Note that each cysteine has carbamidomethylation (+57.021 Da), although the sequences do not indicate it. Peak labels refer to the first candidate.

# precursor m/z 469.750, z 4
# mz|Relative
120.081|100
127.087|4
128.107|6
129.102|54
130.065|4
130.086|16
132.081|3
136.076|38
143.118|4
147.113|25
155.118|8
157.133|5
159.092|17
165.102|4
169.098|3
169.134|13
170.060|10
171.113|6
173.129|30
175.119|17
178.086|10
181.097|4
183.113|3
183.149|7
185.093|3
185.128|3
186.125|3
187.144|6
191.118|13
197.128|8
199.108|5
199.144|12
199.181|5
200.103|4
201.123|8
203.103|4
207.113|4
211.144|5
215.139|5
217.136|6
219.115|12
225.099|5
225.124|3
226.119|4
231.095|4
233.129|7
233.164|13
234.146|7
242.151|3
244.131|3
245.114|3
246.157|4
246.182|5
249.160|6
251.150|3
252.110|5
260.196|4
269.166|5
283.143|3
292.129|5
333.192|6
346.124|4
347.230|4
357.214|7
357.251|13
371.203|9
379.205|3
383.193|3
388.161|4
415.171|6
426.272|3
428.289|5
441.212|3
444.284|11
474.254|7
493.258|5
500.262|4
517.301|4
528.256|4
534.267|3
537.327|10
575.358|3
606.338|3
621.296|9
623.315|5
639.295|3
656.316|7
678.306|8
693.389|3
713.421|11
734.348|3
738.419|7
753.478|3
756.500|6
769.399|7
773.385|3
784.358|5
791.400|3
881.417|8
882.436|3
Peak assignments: [(147.113, "y1"), (234.146, "y2"), (371.203, "y3"), (534.267, "y4"), (621.296, "y5"), (784.358, "y6"), (881.417, "y7"), (441.212, "y7++"), (528.256, "b4"), (769.399, "b6"), (129.102, "y1-H2O"), (130.086, "y1-NH3"), (249.160, "a2"), (500.262, "a4"), (136.076, "imm. Y")]
Top hit: LYNHIQLLPYSYHSK 0.99
PTMs: none
Matched intensity: 25%
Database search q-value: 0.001
From protein: ABC transporter, ATP-binding/permease protein (TDE_2782, Q73IZ5)
Location: 114-128
Taxon: Treponema denticola
Precursor neutral mass: 1874.971 Da

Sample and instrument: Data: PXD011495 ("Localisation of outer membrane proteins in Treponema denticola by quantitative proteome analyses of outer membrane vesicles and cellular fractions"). organism=Treponema denticola ATCC 35405. Conditions of this sample: strain: ATCC 35405. The peptides result from digestion with trypsin. Acquisition instrument: Q Exactive.